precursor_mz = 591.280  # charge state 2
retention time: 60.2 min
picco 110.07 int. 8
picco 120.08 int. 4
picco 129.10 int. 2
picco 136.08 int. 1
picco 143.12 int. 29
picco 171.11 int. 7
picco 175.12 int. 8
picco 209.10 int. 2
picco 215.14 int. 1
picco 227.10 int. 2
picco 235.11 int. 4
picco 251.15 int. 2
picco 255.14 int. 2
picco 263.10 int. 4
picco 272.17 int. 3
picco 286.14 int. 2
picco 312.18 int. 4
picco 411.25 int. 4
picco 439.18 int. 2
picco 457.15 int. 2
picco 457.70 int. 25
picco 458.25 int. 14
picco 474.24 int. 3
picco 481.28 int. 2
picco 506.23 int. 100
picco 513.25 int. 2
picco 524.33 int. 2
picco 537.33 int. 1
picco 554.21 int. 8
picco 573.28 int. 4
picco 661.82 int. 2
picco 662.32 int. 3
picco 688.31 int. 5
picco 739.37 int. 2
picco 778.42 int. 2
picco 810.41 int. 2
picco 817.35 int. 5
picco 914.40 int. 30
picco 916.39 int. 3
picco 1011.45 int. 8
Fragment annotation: 143.12 a2 | 171.11 b2 | 175.12 y1 | 227.10 PE internal | 255.14 y2-NH3 | 272.17 y2 | 439.18 PPED internal | 457.15 PEDD internal | 457.70 y7++ | 458.25 y3 | 506.23 y8++ | 554.21 PPEDD internal | 573.28 y4 | 688.31 y5 | 817.35 y6 | 914.40 y7 | 1011.45 y8
Leading candidate: GLPPEDDWPR [90%]
Mods: none | Chemical formula: C53H76N14O17 | Theoretical neutral mass: 1180.5513 Da | Explained intensity: 80% | Bonds covered: 8 of 9 | Neutral mass: 1180.545 Da

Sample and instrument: The sample was prepared from Homo sapiens. MS2 fragmentation method: HCD.